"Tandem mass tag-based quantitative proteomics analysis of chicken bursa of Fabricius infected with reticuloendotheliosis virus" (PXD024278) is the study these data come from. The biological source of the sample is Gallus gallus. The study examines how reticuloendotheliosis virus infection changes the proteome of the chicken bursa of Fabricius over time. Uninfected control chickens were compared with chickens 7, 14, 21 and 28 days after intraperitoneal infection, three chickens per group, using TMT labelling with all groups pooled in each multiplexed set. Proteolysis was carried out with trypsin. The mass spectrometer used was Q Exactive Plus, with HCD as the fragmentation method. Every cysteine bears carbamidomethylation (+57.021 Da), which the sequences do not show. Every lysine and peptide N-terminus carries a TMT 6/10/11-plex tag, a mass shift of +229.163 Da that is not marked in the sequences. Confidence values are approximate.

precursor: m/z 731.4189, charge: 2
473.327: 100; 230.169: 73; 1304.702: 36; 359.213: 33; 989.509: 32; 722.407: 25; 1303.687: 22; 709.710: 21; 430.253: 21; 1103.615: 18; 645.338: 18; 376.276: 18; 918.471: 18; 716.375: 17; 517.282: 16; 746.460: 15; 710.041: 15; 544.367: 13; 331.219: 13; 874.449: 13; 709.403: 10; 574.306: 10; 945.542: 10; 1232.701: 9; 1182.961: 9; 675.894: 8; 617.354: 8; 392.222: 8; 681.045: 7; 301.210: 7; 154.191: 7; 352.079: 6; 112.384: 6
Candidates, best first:
  EASGAATTAPK | secure, 99%
Mass error: -0.6 ppm
Bond coverage: 9 of 10
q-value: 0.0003
Organism: Gallus gallus
Precursor neutral mass: 1460.823 Da
Order not shown by the fragments: none
Labelled peaks: 230.169 (tag ion); 331.219 (a1); 359.213 (b1); 376.276 (y1); 430.253 (b2); 473.327 (y2); 517.282 (b3); 544.367 (y3); 574.306 (b4); 645.338 (b5); 716.375 (b6); 722.407 (p-H2O(2+)); 746.460 (y5); 918.471 (b8); 945.542 (y8); 989.509 (b9); 1103.615 (y10)